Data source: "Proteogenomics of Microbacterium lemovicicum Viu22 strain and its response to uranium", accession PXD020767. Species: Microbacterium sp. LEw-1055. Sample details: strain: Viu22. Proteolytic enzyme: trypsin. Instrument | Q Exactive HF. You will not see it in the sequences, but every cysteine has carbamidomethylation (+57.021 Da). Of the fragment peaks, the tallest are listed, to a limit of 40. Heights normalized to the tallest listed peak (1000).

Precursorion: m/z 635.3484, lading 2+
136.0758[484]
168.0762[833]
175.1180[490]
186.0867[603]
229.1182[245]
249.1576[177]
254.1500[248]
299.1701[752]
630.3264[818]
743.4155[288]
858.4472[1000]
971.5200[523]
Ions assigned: 168.0762 -> b2-H2O+; 175.1180 -> y1+; 186.0867 -> b2+; 229.1182 -> internal ID; 299.1701 -> b3+; 630.3264 -> y6+; 743.4155 -> y7+; 858.4472 -> y8+; 971.5200 -> y9+
Ranking:
1. QGIIDIAQQGAR (99%)
Formula: C53H92N18O18 | Share of listed intensity explained: 86% | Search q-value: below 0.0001